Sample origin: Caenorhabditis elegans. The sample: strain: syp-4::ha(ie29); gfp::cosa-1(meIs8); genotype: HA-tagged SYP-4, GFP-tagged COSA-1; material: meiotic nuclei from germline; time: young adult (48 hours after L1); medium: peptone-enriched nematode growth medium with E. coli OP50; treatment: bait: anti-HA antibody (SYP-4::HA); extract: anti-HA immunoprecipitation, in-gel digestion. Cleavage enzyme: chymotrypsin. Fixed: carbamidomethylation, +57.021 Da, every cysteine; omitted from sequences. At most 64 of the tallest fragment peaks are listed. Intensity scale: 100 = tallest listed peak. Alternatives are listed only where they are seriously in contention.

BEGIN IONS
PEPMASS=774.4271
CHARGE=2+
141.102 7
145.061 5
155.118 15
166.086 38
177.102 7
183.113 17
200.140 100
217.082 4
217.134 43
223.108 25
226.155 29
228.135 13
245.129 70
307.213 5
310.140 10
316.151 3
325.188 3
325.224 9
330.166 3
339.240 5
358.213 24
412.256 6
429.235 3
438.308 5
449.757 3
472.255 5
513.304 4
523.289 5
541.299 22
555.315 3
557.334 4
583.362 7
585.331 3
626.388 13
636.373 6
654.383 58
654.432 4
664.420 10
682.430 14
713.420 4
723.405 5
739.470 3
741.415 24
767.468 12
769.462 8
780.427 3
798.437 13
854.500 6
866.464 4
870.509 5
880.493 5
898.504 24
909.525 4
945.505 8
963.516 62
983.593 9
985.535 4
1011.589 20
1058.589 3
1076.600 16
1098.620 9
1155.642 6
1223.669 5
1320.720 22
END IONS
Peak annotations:
166.086  y1
223.108  y2
310.140  y3
866.464  y8
963.516  y9
1076.600  y10
1223.669  y11
1320.720  y12
228.135  b2
325.188  b3
472.255  b4
945.505  y9-H2O
1058.589  y10-H2O
200.140  a2
145.061  internal-SG
217.082  internal-SE
217.134  internal-PF-CO
226.155  internal-PK
245.129  internal-PF
316.151  internal-VSE
325.224  internal-PKV
330.166  internal-SEI
339.240  internal-LPK
358.213  internal-IPF
412.256  internal-PKVS
429.235  internal-VSEI
438.308  internal-LPKV
541.299  internal-PKVSE
583.362  internal-PFLPK
654.383  internal-PKVSEI
682.430  internal-PFLPKV
Proposed peptide: NIPFLPKVSEISGF - confident
Monoisotopic mass: 1546.8395 Da
Matched intensity: 70%
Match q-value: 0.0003
Protein's organism: Caenorhabditis elegans